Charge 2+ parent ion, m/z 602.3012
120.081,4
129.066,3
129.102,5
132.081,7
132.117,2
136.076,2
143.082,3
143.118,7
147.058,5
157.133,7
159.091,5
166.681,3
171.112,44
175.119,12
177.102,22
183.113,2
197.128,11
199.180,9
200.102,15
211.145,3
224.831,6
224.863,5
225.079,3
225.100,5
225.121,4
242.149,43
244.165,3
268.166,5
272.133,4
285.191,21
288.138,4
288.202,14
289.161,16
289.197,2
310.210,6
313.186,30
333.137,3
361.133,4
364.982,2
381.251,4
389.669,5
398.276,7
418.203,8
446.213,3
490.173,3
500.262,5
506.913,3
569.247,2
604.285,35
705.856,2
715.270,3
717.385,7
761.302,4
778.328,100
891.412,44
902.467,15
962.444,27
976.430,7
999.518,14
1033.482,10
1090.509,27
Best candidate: LGAAIC(+71.04)WENR
Estimated probability: 45%
Other candidates: IGAAIC(+71.04)WENR, 45%
I/L variants: identical fragment masses.
Peaks accounted for (first sequence): y1 175.119, y2 289.161, y3 418.203, y4 604.285, y5 778.328, y5^2 389.669, y6 891.412, y6^2 446.213, y7 962.444, y8 1033.482, y9 1090.509, b2 171.112, b3 242.149, b4 313.186, y2-NH3 272.133, y5-NH3 761.302, a2 143.118, a4 285.191, int(GA) 129.066, int(AA) 143.082, int(GAA) 200.102, int(IC(+71.04)) 288.138, int(C(+71.04)W-CO) 333.137, int(C(+71.04)W) 361.133, int(C(+71.04)WE) 490.173, W immonium 159.091

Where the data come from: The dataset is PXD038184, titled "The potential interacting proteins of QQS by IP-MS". The origin of the sample is Arabidopsis thaliana. The study looks for proteins that interact with QQS during Arabidopsis pollen development. Anther proteins from wild type and from plants overexpressing tagged QQS (35S:QQS-Flag or 35S:QQS-GFP) at flower stages 12-15 were immunoprecipitated with anti-Flag or GFP-Trap beads and analysed by mass spectrometry. Conditions of this sample: material: anthers; time: flower stage 12-15; extract: immunoprecipitate. Digested with trypsin. Instrument: LTQ; fragmentation: HCD.